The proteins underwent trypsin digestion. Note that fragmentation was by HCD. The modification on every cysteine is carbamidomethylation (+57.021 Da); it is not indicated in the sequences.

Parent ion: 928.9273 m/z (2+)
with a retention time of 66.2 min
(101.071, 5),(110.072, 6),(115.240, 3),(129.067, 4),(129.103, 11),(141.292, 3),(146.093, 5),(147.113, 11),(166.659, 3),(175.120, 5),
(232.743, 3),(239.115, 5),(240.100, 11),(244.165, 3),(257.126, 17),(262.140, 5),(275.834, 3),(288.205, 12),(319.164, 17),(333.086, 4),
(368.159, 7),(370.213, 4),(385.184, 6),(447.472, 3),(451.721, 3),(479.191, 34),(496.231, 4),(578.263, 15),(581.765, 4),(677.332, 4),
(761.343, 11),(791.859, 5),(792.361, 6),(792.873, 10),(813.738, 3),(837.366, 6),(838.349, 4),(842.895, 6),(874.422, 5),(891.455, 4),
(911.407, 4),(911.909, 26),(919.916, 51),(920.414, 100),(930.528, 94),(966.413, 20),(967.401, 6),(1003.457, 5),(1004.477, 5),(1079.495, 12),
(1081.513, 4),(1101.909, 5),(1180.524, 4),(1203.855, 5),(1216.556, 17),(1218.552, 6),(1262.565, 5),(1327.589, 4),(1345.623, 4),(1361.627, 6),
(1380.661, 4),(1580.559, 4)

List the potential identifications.
QQQQQHIECVVCGDK
Probability correct: 0.99
Other contenders: none

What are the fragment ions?
920.414: precursor-NH3++ | 919.916: precursor-H2O++ | 479.191: y4 | 966.413: y8 | 257.126: b2 | 1216.556: y10 | 319.164: y3 | 578.263: y5 | 1079.495: y9 | 129.103: y1-H2O | 240.100: b2-NH3 | 147.113: y1 | 761.343: b6-NH3 | 368.159: b3-NH3 | 837.366: y7 | 110.072: imm. H | 1361.627: b11-NH3 | 385.184: b3 | 792.361: y13-NH3++ | 874.422: b7-NH3 | 262.140: y2 | 791.859: y13-H2O++ | 1262.565: b10-NH3 | 1003.457: b8-NH3 | 101.071: a1 | 239.115: b2-H2O | 581.765: b9-H2O++ | 891.455: b7 | 677.332: y6 | 1180.524: b9 | 1327.589: y11-NH3 | 333.086: int(CGD)